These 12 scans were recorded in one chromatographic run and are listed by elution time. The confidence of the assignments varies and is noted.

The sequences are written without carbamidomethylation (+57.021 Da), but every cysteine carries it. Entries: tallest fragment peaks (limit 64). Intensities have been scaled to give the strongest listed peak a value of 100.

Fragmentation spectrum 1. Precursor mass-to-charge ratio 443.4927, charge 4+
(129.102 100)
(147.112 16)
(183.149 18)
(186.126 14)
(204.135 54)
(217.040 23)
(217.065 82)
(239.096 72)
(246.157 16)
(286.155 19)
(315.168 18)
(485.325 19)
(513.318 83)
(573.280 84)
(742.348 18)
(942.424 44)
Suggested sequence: KVWVIGVDRDQAAEGK
Probability: 0.90
Assignments: 129.102 y1-H2O+, 147.112 y1+, 186.126 y2-H2O+, 204.135 y2+, 315.168 y3-H2O+, 485.325 a4+, 513.318 b4+, 573.280 y11++

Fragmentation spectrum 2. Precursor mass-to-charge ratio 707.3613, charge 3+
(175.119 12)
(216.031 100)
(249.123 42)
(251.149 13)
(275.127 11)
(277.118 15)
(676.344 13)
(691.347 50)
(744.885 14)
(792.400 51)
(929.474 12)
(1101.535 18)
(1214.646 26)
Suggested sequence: EFELLHHLATHTGQVMTR
Probability: 0.99
Assignments: 175.119 y1+, 249.123 a2+, 251.149 internal LH, 275.127 internal HH, 277.118 b2+, 676.344 y12++, 691.347 y6+, 744.885 y13++, 792.400 y7+, 929.474 y8+, 1101.535 y10+, 1214.646 y11+

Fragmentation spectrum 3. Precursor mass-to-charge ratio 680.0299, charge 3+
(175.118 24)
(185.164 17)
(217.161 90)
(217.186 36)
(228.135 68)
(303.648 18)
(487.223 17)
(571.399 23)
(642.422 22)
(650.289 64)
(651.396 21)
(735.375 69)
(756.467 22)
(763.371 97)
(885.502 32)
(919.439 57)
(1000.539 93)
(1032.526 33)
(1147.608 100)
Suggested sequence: RADGSYIKFDENAAVIIR
Probability: 0.99
Assignments: 175.118 y1+, 487.223 b5+, 571.399 y5+, 642.422 y6+, 650.289 b6+, 735.375 a7+, 756.467 y7+, 763.371 b7+, 885.502 y8+, 1000.539 y9+, 1147.608 y10+

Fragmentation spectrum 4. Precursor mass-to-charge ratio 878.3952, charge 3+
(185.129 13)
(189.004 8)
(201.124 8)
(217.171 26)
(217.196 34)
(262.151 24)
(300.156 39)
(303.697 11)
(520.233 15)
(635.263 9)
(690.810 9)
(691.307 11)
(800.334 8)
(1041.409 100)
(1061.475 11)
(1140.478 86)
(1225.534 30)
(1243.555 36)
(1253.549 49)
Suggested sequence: AIDITNHEDSFHLVYNEDEESR
Probability: 0.90
Assignments: 185.129 b2+, 262.151 y2+, 300.156 b3+, 520.233 y4+, 635.263 y5+, 690.810 b12++, 691.307 b12++ 13C, 1041.409 y8+, 1140.478 y9+, 1225.534 b11-H2O+, 1243.555 b11+, 1253.549 y10+

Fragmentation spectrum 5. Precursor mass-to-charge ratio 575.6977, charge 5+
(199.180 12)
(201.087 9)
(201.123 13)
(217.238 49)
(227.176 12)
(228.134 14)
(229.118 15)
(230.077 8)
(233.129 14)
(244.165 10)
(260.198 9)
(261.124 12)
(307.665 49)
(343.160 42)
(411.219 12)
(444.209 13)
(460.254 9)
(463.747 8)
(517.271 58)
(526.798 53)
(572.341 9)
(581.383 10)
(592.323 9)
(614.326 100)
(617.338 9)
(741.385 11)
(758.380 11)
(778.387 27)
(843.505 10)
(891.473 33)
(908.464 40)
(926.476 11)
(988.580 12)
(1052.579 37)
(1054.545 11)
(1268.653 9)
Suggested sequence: HRLELYNLTKEDFVGIGMGSPGAVDR
Probability: 0.60
Runners-up: another sequence or form, 0.40
Assignments: 228.134 internal GIG, 307.665 y6++, 343.160 internal GAVD, 460.254 y4+, 463.747 b7++, 517.271 y5+, 614.326 y6+, 758.380 y8+, 908.464 b15++, 926.476 b7+

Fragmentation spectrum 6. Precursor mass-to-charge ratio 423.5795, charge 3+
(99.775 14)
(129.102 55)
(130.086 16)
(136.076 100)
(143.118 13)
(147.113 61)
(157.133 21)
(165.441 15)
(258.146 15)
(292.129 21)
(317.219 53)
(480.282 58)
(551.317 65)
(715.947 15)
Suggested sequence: VSALYALAYGIK
Probability: 0.90
Assignments: 129.102 y1-H2O+, 130.086 y1-NH3+, 136.076 Y immonium, 147.113 y1+, 258.146 b3+, 292.129 internal AYG, 317.219 y3+, 480.282 y4+, 551.317 y5+

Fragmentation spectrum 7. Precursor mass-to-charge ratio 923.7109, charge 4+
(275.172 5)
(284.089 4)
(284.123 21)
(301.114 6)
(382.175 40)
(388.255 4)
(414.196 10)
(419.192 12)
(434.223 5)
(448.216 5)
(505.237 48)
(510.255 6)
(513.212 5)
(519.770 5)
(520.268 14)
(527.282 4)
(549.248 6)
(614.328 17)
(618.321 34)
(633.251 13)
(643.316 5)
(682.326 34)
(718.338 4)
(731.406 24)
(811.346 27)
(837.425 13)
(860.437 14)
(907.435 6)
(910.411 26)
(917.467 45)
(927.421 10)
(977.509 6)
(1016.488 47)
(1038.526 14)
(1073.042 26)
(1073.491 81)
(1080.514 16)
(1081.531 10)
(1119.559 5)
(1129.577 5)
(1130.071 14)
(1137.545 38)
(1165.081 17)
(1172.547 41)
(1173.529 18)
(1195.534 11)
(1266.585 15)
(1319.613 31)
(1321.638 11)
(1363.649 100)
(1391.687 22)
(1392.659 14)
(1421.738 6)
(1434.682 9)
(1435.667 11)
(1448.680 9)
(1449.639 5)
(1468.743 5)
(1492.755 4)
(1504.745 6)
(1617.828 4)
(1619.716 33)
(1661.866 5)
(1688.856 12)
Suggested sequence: AFYMKPVPGNPDRVLCADLLAPEGYGEIIGGSER
Probability: 0.90
Assignments: 284.123 internal PEG, 382.175 b3+, 448.216 y4+, 505.237 y5+, 513.212 b4+, 618.321 y6+, 633.251 internal PEGYGE, 682.326 y13++, 731.406 y7+, 837.425 b7+, 860.437 y8+, 917.467 y9+, 1016.488 b18++, 1073.042 b19++, 1080.514 y10+, 1119.559 y11-H2O+, 1129.577 b20++, 1137.545 y11+, 1165.081 b21++, 1266.585 y12+, 1363.649 y13+, 1434.682 y14+, 1468.743 y28-H2O++
Probably mixed in: IIGNEFVYVFDDEASK, charge 2, m/z 923.45; its peaks: 434.223 y4+, 527.282 b5+, 549.248 y5+, 811.346 y7+, 910.411 y8+, 1172.547 y10+, 1319.613 y11+, 1619.716 y14+

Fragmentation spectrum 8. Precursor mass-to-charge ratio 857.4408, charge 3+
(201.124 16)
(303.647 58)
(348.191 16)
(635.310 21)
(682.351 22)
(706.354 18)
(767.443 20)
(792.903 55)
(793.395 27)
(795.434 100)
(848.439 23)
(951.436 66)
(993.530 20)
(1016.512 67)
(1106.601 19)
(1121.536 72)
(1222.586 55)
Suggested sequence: ERPDAILPTLGGQTGLNMAMELSR
Probability: 0.90
Assignments: 201.124 internal LS, 635.310 y5+, 682.351 b6+, 706.354 y6+, 795.434 b7+, 951.436 y8+, 993.530 b9+, 1106.601 b10+, 1121.536 y10+, 1222.586 y11+

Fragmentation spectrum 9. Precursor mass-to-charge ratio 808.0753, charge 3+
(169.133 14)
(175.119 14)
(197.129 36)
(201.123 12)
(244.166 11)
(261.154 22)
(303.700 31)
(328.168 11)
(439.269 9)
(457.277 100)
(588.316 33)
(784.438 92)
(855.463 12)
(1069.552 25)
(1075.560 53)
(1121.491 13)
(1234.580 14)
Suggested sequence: GKEGDMIEFGGLLGYAPVMPVNK
Probability: 0.90
Assignments: 169.133 internal PV-CO, 197.129 internal PV, 261.154 y2+, 328.168 internal PVM, 439.269 y4-H2O+, 457.277 y4+, 588.316 y5+, 784.438 y7+, 1075.560 y10+, 1121.491 b11+, 1234.580 b12+

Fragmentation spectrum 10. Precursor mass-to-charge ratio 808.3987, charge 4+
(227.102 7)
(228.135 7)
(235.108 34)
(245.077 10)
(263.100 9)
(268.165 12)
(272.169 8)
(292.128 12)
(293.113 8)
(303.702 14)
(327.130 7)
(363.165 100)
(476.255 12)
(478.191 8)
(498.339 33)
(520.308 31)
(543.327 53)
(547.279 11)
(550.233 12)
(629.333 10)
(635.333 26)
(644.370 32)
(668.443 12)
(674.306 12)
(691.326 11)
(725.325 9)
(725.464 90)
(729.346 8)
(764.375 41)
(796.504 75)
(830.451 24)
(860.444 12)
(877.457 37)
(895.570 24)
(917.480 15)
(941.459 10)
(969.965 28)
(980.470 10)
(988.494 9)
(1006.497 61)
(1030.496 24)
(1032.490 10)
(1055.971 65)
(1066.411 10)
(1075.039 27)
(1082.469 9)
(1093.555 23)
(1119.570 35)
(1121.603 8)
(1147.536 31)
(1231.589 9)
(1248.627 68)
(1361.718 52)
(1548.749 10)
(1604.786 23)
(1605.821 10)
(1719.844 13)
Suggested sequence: AYQISQFDEPIGYNGWIEIELEDGSTKK
Probability: 0.90
Assignments: 227.102 internal EP, 235.108 b2+, 245.077 internal DE, 263.100 internal FD, 268.165 internal PIG, 292.128 internal YQ, 363.165 b3+, 476.255 b4+, 478.191 internal SQFD, 520.308 y5+, 635.333 y6+, 674.306 b6-NH3+, 691.326 b6+, 764.375 y7+, 860.444 y8-NH3+, 877.457 y8+, 941.459 y16++, 969.965 y17++, 988.494 y9-H2O+, 1006.497 y9+, 1075.039 y19++, 1082.469 b9+, 1119.570 y10+, 1231.589 y11-NH3+, 1248.627 y11+, 1361.718 y12+, 1604.786 y14+

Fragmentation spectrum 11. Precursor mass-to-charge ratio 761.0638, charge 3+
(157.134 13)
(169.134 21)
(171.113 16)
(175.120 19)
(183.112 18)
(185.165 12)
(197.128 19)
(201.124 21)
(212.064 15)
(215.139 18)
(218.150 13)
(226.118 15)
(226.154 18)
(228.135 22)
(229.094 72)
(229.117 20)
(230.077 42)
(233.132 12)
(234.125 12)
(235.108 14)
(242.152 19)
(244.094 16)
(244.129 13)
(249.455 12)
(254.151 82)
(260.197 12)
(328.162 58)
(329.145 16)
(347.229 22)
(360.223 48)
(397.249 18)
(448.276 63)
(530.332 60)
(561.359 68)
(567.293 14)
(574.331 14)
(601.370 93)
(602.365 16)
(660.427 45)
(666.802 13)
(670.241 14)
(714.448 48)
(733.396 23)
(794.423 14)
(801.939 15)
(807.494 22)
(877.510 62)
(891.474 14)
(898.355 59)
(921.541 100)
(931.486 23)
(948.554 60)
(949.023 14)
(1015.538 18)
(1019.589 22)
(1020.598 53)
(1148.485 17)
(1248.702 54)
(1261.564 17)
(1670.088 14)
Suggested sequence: GPVMNYQDKDLVNFVLTSLK
Probability: 0.90
Assignments: 226.154 a3+, 254.151 b3+, 260.197 y2+, 347.229 y3+, 448.276 y4+, 561.359 y5+, 660.427 y6+, 801.939 y14-NH3++, 807.494 y7+, 921.541 y8+, 949.023 y16++, 1020.598 y9+, 1148.485 b10+, 1248.702 y11+, 1261.564 b11+
Probably mixed in: NNVASVTFADNEAAYLAGIAAAK, charge 3, m/z 761.06; its peaks: 218.150 y2+, 229.094 b2+, 328.162 b3+, 360.223 y4+, 530.332 y6+, 601.370 y7+, 714.448 y8+, 877.510 y9+, 948.554 y10+, 1019.589 y11+

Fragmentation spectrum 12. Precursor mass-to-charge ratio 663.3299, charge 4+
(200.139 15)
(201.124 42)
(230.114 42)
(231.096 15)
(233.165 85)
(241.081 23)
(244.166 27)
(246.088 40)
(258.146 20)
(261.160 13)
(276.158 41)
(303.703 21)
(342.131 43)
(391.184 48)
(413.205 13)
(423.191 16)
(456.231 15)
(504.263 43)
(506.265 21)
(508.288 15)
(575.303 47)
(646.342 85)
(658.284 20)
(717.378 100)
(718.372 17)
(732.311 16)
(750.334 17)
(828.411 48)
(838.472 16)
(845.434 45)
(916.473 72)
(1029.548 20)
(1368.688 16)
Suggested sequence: EETVGSFITVTQEEALAQAAAIDEK
Probability: 0.90
Assignments: 201.124 internal TV, 230.114 internal TQ, 231.096 a2+, 233.165 internal FI-CO, 241.081 b2-H2O+, 258.146 y2-H2O+, 261.160 internal FI, 276.158 y2+, 342.131 b3-H2O+, 391.184 y3+, 504.263 y4+, 575.303 y5+, 646.342 y6+, 717.378 y7+, 732.311 b7-H2O+, 750.334 b7+, 828.411 y8-NH3+, 845.434 y8+, 916.473 y9+, 1029.548 y10+

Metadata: Derived from Streptococcus mutans serotype C. Recorded for this sample: material: cytoplasmic membrane; medium: Terleckyj defined medium; genotype: srtA deletion. Cleaved with trypsin. Run on Q Exactive HF.